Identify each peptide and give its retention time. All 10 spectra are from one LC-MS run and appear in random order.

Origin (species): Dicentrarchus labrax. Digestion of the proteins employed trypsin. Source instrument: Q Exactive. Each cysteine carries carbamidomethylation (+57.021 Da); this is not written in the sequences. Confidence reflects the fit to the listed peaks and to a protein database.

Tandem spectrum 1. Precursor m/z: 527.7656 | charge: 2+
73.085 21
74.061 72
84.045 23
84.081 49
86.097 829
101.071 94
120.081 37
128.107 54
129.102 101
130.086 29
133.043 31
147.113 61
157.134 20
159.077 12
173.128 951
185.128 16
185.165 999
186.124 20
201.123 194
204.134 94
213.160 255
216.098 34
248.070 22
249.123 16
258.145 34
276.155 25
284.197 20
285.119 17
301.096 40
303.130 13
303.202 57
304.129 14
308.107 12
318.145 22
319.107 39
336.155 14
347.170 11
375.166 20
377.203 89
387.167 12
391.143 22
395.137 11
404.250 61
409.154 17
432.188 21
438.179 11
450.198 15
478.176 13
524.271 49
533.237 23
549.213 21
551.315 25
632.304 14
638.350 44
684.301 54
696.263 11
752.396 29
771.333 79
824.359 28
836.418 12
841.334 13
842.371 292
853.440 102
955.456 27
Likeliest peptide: VIASCFTEK (prob. 99%)
Peak assignments:
74.06: immonium T
84.05: immonium E-H2O
84.08: immonium K-NH3
86.10: immonium L/I
120.08: immonium F
129.10: y1-H2O
130.09: y1-NH3
133.04: immonium C(cam)
147.11: y1
157.13: internal-IA-CO
159.08: internal-AS
185.13: internal-IA
185.17: a2
213.16: b2
248.07: internal-SC
249.12: internal-FT
258.15: y2-H2O
276.16: y2
284.20: b3
301.10: internal-ASC-H2O
308.11: internal-CF
319.11: internal-ASC
377.20: y3
391.14: internal-CFT-H2O
395.14: internal-SCF
409.15: internal-CFT
432.19: internal-IASC
524.27: y4
684.30: y5
771.33: y6
824.36: y7-H2O
842.37: y7
955.46: y8
Probable second peptide in the scan: TVTNSFTVGK (2+), giving b2 201.12, y2 204.13, y3 303.20, y4 404.25, y5 551.32, y6 638.35, y7 752.40, y8 853.44
tR = 38.4 min

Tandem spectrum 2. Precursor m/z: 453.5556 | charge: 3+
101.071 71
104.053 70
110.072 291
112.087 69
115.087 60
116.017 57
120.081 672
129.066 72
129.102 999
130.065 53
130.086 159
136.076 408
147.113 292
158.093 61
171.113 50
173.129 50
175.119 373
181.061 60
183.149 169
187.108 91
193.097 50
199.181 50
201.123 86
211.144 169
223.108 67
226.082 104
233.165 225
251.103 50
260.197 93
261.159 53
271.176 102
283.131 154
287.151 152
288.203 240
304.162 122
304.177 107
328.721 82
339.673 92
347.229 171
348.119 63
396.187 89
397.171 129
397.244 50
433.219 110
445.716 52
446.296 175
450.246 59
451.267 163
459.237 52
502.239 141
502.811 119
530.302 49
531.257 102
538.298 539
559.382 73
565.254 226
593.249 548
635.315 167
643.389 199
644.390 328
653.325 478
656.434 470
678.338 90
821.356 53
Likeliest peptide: FRECLDSYLR (prob. 99%)
Peak assignments:
112.09: immonium R-NH3
120.08: immonium F
136.08: immonium Y
158.09: y1-NH3
175.12: y1
271.18: y2-NH3
287.15: b2-NH3
288.20: y2
304.18: b2
433.22: b3
451.27: y3
538.30: y4
565.25: a4
593.25: b4
635.32: y5-H2O
653.33: y5
821.36: b6
tR = 63.1 min

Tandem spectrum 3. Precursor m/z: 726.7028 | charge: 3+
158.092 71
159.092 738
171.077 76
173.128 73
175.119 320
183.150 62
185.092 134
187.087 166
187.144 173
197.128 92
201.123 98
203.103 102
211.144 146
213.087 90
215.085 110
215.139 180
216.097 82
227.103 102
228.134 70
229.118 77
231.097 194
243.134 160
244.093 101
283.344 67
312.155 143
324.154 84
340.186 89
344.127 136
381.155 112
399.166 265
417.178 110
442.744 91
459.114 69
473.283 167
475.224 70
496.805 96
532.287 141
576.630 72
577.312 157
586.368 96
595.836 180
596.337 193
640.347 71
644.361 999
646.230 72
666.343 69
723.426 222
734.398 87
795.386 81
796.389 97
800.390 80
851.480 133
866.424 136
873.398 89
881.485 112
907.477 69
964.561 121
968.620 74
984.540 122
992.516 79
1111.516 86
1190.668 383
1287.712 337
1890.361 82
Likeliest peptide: ETWMTELPPELQHIGLGAR (prob. 99%)
Peak assignments:
158.09: y1-NH3
159.09: immonium W
175.12: y1
183.15: internal-LP-CO
203.10: a2
211.14: internal-LP
213.09: b2-H2O
215.14: internal-EL-CO
227.10: internal-PE
228.13: internal-GLG
231.10: b2
243.13: internal-EL
324.15: internal-PPE
340.19: internal-ELP
399.17: b3-H2O
417.18: b3
473.28: y5
475.22: internal-MTEL
586.37: y6
595.84: y11(2+)
596.34: y11(2+) isotope
644.36: y12(2+)
723.43: y7
851.48: y8
964.56: y9
1190.67: y11
1287.71: y12
tR = 130.6 min

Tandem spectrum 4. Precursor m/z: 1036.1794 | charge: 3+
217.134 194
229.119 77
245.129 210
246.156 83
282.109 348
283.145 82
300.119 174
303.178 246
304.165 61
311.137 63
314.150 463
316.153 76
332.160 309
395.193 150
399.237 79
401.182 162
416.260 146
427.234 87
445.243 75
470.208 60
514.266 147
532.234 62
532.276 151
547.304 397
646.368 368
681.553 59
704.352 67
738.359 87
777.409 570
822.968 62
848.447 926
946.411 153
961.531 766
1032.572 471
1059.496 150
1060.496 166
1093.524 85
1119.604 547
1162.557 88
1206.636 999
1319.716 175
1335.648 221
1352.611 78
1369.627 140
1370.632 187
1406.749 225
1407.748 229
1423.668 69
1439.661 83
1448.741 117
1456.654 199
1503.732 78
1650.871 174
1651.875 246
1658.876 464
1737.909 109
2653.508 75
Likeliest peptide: LSDDDKTGNIFYSPFSISSALAMVMLGAR (prob. 99%)
Peak assignments:
217.13: internal-PF-CO
245.13: internal-PF
246.16: y2
283.15: internal-FY-CO
303.18: y3
311.14: internal-FY
314.15: internal-SPF-H2O
316.15: b3
332.16: internal-SPF
399.24: y4-NH3
416.26: y4
445.24: internal-PFSI
532.28: internal-PFSIS
547.30: y5
646.37: y6
777.41: y7
848.45: y8
946.41: b9
961.53: y9
1032.57: y10
1059.50: b10
1060.50: b10 isotope
1119.60: y11
1206.64: y12
1319.72: y13
1352.61: b12-NH3
1369.63: b12
1370.63: b12 isotope
1406.75: y14
1407.75: y14 isotope
1456.65: b13
1650.87: y16
1651.88: y16 isotope
1737.91: y17
Probable second peptide in the scan: DPSLPLLELQDIMTSVSGR (2+), giving b3 300.12, y10 1093.52, y12 1335.65, y13 1448.74, y15 1658.88
tR = 151.8 min

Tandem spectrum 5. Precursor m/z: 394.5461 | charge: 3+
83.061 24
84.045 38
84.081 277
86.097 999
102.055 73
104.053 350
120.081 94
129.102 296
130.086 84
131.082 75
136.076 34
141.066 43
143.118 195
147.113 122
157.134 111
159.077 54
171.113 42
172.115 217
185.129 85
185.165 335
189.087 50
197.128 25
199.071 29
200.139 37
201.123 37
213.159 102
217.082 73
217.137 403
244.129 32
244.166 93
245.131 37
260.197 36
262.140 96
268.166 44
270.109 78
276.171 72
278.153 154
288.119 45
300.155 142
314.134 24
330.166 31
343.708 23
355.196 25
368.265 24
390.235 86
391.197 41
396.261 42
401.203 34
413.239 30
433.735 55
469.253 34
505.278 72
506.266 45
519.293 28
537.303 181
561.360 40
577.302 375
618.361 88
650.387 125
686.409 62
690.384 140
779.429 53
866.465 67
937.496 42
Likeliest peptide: MIASEIFKDK (prob. 99%)
Peak assignments:
84.05: immonium E-H2O
84.08: immonium K-NH3
86.10: immonium L/I
102.06: immonium E
104.05: immonium M
120.08: immonium F
129.10: y1-H2O
130.09: y1-NH3
131.08: internal-AS-CO
141.07: internal-AS-H2O
147.11: y1
157.13: internal-IA-CO
159.08: internal-AS
185.13: internal-IA
189.09: internal-SE-CO
199.07: internal-SE-H2O
217.08: internal-SE
217.14: a2
244.13: y2-H2O
245.13: b2
262.14: y2
270.11: internal-ASE-H2O
276.17: internal-FK
288.12: internal-ASE
330.17: internal-SEI
390.24: y3
391.20: internal-FKD
401.20: internal-IASE
433.74: y7(2+)
469.25: y8(2+)
519.29: y4-H2O
537.30: y4
650.39: y5
779.43: y6
866.47: y7
937.50: y8
tR = 56.1 min

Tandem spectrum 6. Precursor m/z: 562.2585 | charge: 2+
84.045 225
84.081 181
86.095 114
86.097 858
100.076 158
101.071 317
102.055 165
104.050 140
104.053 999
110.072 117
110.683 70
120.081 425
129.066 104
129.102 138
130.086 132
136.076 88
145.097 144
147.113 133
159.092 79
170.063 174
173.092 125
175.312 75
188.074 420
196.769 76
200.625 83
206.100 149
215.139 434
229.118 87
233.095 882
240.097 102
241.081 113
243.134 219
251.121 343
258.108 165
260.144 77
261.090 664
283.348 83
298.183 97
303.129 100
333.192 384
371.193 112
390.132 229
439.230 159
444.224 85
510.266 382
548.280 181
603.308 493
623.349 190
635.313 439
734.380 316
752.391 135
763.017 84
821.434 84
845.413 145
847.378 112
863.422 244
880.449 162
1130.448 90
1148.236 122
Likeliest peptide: MEEVSSQWK (prob. 99%)
Peak assignments:
84.05: immonium E-H2O
84.08: immonium K-NH3
101.07: immonium Q
102.06: immonium E
104.05: immonium M
129.10: y1-H2O
130.09: y1-NH3
147.11: y1
159.09: immonium W
233.10: a2
261.09: b2
303.13: internal-SSQ
333.19: y2
390.13: b3
444.22: y3-NH3
548.28: y4
635.31: y5
734.38: y6
845.41: y7-H2O
863.42: y7
Probable second peptide in the scan: LEQEIATYR (2+), giving b2 243.13, b3 371.19, y3 439.23, y4 510.27, y5 623.35, y6 752.39, y7 880.45
tR = 40.1 min

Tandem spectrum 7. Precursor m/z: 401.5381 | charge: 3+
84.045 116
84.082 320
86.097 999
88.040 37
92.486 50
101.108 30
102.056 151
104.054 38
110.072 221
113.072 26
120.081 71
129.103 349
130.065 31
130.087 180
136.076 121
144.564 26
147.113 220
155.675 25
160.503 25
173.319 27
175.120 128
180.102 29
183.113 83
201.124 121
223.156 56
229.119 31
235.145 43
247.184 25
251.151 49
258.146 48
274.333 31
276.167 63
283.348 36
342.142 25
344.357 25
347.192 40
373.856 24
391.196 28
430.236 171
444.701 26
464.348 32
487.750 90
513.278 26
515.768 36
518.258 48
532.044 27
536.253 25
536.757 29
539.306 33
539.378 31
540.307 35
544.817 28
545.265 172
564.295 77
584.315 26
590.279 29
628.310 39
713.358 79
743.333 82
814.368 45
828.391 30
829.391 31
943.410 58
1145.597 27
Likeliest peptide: LDDLRNEAEK (prob. 99%)
Peak assignments:
84.05: immonium E-H2O
84.08: immonium K-NH3
86.10: immonium L/I
88.04: immonium D
101.11: immonium K
102.06: immonium E
129.10: y1-H2O
130.09: y1-NH3
147.11: y1
201.12: a2
229.12: b2
258.15: y2-H2O
347.19: y3
430.24: y7(2+)
487.75: y8(2+)
513.28: internal-LRNE
536.25: y9-H2O(2+)
536.76: y9-H2O(2+) isotope
545.27: y9(2+)
590.28: y5
tR = 23.0 min

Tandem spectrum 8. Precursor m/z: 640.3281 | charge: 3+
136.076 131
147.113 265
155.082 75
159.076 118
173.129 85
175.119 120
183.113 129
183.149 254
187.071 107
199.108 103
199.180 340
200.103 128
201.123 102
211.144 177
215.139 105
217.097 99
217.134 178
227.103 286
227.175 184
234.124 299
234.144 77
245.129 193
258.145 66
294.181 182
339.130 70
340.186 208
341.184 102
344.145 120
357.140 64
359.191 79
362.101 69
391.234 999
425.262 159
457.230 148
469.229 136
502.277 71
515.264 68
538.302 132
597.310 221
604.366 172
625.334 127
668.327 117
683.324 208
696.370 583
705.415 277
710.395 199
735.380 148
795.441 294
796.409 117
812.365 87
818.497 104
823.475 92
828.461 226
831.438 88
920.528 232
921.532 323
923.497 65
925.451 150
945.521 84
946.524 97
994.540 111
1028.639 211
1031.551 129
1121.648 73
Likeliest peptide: LLDDPELEAQVASFPFK (prob. 90%)
Peak assignments:
147.11: y1
199.18: a2
227.18: b2
258.15: internal-VAS
294.18: y2
340.19: internal-PEL
344.15: internal-LDD
391.23: y3
457.23: b4
469.23: internal-PELE
538.30: y4
625.33: y5
668.33: internal-PELEAQ
683.32: b6
696.37: y6
795.44: y7
796.41: b7
923.50: y8
925.45: b8
994.54: y9
Probable second peptide in the scan: NFPPGPWSLPLIGDLHR (3+), giving y1 175.12, y3 425.26, y5 597.31, y6 710.40, y7 823.48, y8 920.53
tR = 140.7 min

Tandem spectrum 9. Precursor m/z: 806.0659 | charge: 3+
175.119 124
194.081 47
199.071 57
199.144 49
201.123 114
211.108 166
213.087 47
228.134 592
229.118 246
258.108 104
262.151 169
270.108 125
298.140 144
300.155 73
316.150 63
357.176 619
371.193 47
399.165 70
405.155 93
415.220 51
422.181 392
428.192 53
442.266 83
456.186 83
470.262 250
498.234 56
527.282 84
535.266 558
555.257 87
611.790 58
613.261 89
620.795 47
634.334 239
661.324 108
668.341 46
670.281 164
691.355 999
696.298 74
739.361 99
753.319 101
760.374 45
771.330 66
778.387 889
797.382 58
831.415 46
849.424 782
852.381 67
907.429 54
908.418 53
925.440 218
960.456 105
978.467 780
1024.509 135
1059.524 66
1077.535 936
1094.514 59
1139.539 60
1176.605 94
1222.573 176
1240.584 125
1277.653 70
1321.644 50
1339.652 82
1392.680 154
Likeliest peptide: VQEIGPDWVDTVVEASGVLCSR (prob. 99%)
Peak assignments:
175.12: y1
199.14: internal-VV
201.12: internal-TV
211.11: b2-NH3
213.09: internal-PD
228.13: b2
229.12: internal-VE
258.11: internal-QE
262.15: y2
270.11: internal-GPD
298.14: internal-VDT-H2O
300.16: internal-EIG
316.15: internal-VDT
357.18: b3
371.19: internal-QEI
399.17: internal-PDW
405.16: y3-NH3
415.22: internal-VDTV
422.18: y3
442.27: a4
456.19: internal-GPDW
470.26: b4
498.23: internal-PDWV
527.28: b5
535.27: y4
613.26: internal-PDWVD
634.33: y5
691.36: y6
739.36: b7
760.37: y7-H2O
778.39: y7
831.42: y8-H2O
849.42: y8
907.43: b8-H2O
908.42: b8-NH3
925.44: b8
960.46: y9-H2O
978.47: y9
1024.51: b9
1059.52: y10-H2O
1077.54: y10
1139.54: b10
1176.61: y11
1222.57: b11-H2O
1240.58: b11
1277.65: y12
1321.64: b12-H2O
1339.65: b12
1392.68: y13
tR = 146.8 min

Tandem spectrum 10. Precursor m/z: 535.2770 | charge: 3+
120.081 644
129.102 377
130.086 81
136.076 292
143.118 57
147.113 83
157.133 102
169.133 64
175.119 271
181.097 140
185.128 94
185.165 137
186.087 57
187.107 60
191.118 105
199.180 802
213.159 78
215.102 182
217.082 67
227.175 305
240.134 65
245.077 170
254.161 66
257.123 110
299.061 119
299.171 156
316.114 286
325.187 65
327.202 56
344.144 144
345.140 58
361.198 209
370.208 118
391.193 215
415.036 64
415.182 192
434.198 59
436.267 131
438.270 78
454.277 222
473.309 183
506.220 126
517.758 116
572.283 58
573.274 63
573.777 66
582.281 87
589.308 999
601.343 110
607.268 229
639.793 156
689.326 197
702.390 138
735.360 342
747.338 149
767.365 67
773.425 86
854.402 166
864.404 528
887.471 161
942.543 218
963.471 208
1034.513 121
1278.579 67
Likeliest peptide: LLVDEAVEKTDSER (prob. 99%)
Peak assignments:
175.12: y1
199.18: a2
227.18: b2
316.11: internal-DEA
344.14: internal-VDE
391.19: y3
415.18: internal-VDEA
506.22: y4
517.76: y9(2+)
573.27: y10-H2O(2+)
573.78: y10-H2O(2+) isotope
582.28: y10(2+)
607.27: y5
639.79: y11(2+)
689.33: y12(2+)
735.36: y6
864.40: y7
963.47: y8
1034.51: y9
1278.58: y11
tR = 52.0 min